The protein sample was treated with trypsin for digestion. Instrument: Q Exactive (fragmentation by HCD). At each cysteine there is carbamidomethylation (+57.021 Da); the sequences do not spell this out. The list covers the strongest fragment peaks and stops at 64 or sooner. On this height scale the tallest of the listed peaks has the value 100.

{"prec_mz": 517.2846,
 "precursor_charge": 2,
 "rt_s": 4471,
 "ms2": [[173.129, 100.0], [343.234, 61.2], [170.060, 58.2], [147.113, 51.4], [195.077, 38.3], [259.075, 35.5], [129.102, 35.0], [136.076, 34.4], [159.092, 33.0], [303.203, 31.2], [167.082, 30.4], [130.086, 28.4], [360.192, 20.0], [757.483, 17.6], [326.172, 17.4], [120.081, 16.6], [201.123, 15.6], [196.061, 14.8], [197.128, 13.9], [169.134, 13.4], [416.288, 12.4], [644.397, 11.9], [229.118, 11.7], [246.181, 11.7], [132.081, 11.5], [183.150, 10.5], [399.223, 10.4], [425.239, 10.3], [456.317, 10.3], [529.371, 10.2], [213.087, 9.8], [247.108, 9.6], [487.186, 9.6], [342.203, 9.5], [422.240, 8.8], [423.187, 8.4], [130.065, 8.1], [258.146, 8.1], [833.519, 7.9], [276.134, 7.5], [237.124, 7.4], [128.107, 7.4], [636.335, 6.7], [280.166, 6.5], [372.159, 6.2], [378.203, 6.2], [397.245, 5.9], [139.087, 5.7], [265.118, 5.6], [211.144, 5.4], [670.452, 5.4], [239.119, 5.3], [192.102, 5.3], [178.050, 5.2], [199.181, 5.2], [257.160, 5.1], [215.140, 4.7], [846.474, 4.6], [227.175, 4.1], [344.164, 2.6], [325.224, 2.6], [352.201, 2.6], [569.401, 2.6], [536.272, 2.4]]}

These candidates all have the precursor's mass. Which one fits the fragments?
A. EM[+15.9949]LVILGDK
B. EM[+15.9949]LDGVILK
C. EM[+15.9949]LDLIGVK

Candidate C, EM[+15.9949]LDLIGVK. Matches (b and y ions) = 3 for A, 4 for B and 7 for C.

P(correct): 0.99
Ions assigned: y_1-H2O at 129.102; y_1-NH3 at 130.086; y_1 at 147.113; b_2-CH4SO at 213.087; y_2 at 246.181; b_2-H2O at 259.075; y_3 at 303.203; b_3-CH4SO at 326.172; LDL internal at 342.203; b_3-H2O at 372.159; DLIG internal at 399.223; y_4 at 416.288; b_4-H2O at 487.186; y_5 at 529.371; y_6 at 644.397; y_7 at 757.483